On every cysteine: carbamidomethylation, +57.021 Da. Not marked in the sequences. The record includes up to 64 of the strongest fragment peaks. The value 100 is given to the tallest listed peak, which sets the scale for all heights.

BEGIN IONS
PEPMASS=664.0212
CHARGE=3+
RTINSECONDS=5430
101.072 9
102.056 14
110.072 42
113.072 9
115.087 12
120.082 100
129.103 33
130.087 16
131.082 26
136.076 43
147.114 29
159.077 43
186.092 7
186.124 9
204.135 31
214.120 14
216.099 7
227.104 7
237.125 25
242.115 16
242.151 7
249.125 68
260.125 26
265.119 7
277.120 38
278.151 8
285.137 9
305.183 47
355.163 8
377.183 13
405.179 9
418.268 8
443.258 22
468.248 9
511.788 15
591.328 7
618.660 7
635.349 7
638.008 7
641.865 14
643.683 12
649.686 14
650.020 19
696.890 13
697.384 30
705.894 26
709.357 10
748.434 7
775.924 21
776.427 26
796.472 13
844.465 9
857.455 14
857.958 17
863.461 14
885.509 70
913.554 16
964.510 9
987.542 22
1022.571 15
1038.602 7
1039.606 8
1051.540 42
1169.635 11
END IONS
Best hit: TGTYR(+0.98)QLFHPEQLITGK
Certainty: 85%
Competing matches: TGTYRQ(+0.98)LFHPEQLITGK, probability 15%
These differ only in where the modification sits.
PTMs: citrullination on R5
Formula: C90H140N24O27
Calculated monoisotopic mass: 1989.0320 Da
Explained intensity: 68%
Order taken from the database: T1-G2, Y4-R5, P10-L13
Ions assigned for the first candidate: immonium Q at 101.072, immonium E at 102.056, immonium H at 110.072, immonium F at 120.082, y1-H2O+ at 129.103, y1-NH3+ at 130.087, a2+ at 131.082, immonium Y at 136.076, y1+ at 147.114, b2+ at 159.077, y2-H2O+ at 186.124, y2+ at 204.135, PE internal at 227.104, TY-CO internal at 237.125, b3-H2O+ at 242.115, QL internal at 242.151, b3+ at 260.125, TY internal at 265.119, FH internal at 285.137, y3+ at 305.183, PEQ internal at 355.163, b4-H2O+ at 405.179, y4+ at 418.268, y8++ at 443.258, PEQL internal at 468.248, y9++ at 511.788, y11++ at 641.865, y12-H2O++ at 696.890, y12-NH3++ at 697.384, y12++ at 705.894, y13-NH3++ at 775.924, y13-NH3++ iso1 at 776.427, y14-NH3++ at 857.455, y14-NH3++ iso1 at 857.958, y8+ at 885.509, y9+ at 1022.571, y10+ at 1169.635

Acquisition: Species: Homo sapiens. Sample conditions: material: saliva; clinical group: healthy. The peptides result from digestion with trypsin. Fragment ions were generated by HCD.